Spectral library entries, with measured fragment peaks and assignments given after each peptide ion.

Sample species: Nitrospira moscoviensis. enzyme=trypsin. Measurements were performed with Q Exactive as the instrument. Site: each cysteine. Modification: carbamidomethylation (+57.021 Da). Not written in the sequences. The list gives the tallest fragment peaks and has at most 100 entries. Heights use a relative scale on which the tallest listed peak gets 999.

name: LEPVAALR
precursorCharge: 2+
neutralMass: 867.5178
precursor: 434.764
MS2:
m=86.097 i=999 imm L/I
m=70.066 i=734 imm P
m=72.081 i=353 imm V
m=430.275 i=339 y4
m=626.396 i=293 y6
m=169.133 i=280 internal PV-CO
m=215.138 i=262 a2
m=175.118 i=246 y1
m=136.075 i=231
m=120.080 i=189
m=313.701 i=169 y6^2
m=84.081 i=165
m=210.024 i=158
m=112.087 i=155 imm R-NH3
m=529.343 i=145 y5
m=197.127 i=143 internal PV
m=129.102 i=142
m=118.086 i=132
m=102.055 i=124 imm E
m=84.045 i=123 imm E-H2O
m=110.071 i=106
m=147.112 i=77
m=451.236 i=75
m=72.467 i=72
m=243.133 i=72 b2
m=219.113 i=72
m=101.071 i=67
m=143.117 i=67 internal VA-CO
m=98.984 i=67
m=251.149 i=63
m=158.091 i=60 y1-NH3
m=85.011 i=57
m=183.149 i=49
m=573.331 i=47
m=130.086 i=46
m=74.060 i=41
m=271.176 i=40 y2-NH3
m=206.030 i=37
m=359.237 i=36 y3
m=157.133 i=35
m=205.035 i=35
m=234.123 i=33
m=357.248 i=31
m=390.188 i=30
m=155.081 i=30
m=157.060 i=30
m=298.128 i=30
m=115.086 i=29
m=147.044 i=28
m=171.112 i=27 internal VA
m=268.164 i=27 internal PVA
m=166.060 i=26
m=233.164 i=26
m=267.115 i=26
m=157.108 i=25 y1-H2O
m=130.065 i=25
m=133.060 i=24
m=339.205 i=24
m=253.092 i=24
m=104.053 i=23
m=183.124 i=23
m=87.056 i=23
m=87.079 i=22
m=430.220 i=22
m=470.349 i=21
m=651.316 i=21
m=116.070 i=21
m=753.375 i=20
m=338.068 i=20
m=375.237 i=19
m=107.049 i=19
m=223.045 i=19
m=223.155 i=19
m=246.180 i=19
m=288.202 i=19 y2
m=175.070 i=19
m=443.106 i=19
m=187.143 i=18
m=334.725 i=18
m=595.294 i=18
m=836.146 i=18
m=510.266 i=18
m=430.334 i=18
m=72.085 i=18
m=141.065 i=18
m=69.070 i=17
m=141.102 i=17
m=86.071 i=17
m=278.035 i=17
m=193.096 i=17
m=209.054 i=17
m=587.298 i=17
m=115.050 i=17
m=301.033 i=16
m=394.692 i=16
m=283.140 i=16
m=242.148 i=16 internal VAA
m=72.473 i=16
m=345.224 i=16
m=426.179 i=15
Assignment confidence: 99%